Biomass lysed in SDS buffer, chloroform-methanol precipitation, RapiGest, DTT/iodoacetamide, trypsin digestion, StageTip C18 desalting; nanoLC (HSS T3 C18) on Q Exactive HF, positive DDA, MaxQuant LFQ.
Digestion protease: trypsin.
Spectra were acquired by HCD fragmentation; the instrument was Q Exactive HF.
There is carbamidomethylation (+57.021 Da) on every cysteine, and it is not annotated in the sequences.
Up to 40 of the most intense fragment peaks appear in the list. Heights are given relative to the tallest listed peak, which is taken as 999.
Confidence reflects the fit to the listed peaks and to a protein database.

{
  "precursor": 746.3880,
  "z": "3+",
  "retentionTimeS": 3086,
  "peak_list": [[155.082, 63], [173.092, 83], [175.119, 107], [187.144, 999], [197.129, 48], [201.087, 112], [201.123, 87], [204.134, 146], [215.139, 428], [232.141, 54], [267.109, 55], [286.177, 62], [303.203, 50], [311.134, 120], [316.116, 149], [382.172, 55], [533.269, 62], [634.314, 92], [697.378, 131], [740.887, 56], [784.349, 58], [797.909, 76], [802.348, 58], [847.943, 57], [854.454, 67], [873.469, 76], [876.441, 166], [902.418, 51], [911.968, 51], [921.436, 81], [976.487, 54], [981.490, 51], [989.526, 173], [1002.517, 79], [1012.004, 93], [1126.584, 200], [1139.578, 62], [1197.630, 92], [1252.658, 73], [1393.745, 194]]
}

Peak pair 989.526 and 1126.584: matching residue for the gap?
They sit 137.058 apart, and that matches histidine (H) (residue mass 137.059).

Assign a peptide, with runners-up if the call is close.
{"TLAEDLNSPVAHLELTTGAER": "high"}

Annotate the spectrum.
173.092,int AE-CO
175.119,y1
187.144,a2
197.129,b2-H2O
201.087,int AE
215.139,b2
286.177,b3
316.116,int AED
533.269,y5
634.314,y6
697.378,y13 2+
740.887,y14 2+
797.909,y15 2+
854.454,y16 2+
876.441,y8
911.968,y17 2+
976.487,y18 2+
989.526,y9
1012.004,y19 2+
1126.584,y10
1197.630,y11
1393.745,y13

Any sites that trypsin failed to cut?
No.

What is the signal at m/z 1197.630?
m/z 1197.630 is labelled y11, which refers to the last 11 residues (AHLELTTGAER), charge 1+.